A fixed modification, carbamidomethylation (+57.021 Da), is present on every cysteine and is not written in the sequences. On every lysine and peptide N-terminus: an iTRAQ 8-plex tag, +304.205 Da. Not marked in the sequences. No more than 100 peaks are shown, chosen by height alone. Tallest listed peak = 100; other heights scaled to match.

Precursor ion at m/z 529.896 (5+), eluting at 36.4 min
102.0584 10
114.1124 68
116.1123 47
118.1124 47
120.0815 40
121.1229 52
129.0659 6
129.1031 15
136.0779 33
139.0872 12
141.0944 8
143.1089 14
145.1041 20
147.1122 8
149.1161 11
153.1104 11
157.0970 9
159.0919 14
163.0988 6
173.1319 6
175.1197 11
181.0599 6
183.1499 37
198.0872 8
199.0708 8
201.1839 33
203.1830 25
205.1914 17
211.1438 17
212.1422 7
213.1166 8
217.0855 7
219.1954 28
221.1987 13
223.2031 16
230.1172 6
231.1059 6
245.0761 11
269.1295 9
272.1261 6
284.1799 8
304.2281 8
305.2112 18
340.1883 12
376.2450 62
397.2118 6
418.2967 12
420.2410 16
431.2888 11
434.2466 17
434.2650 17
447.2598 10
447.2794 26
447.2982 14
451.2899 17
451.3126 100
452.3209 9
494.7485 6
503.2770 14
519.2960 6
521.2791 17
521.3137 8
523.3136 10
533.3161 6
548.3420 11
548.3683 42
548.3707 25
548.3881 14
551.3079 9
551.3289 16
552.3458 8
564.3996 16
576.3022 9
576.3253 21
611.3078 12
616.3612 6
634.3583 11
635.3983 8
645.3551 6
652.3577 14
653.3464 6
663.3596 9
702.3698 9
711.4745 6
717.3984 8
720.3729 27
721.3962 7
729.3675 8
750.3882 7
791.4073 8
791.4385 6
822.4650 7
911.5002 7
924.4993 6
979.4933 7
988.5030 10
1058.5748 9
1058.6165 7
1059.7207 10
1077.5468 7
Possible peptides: {"AAESGAQSAPLPLEGVDISPK": "99%"}
Modified residues: only the fixed ones | Monoisotopic mass: 2644.4533 Da | Share of listed intensity explained: 36% | Cleavages seen: 10 of 20 | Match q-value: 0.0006 | Organism: Felis catus
Explained peaks:
ion	m/z
y1	451.3126
tag reporter	114.1124
b1	376.2450
tag reporter	121.1229
tag reporter	118.1124
tag reporter	116.1123
b5	720.3729
b2	447.2794
y2	548.3707
b3	576.3253
tag ion	305.2112
a3	548.3420
b8-H2O	988.5030
b5-H2O	702.3698
b4	663.3596
y3	635.3983
b6	791.4073
b9	1077.5468
b4-H2O	645.3551

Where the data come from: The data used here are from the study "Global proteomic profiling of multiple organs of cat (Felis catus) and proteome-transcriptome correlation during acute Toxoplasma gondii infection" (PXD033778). Organism of origin: Felis catus. Conditions of this sample: time: 7 days post-infection. Enzyme: trypsin. Spectra were acquired on TripleTOF 5600.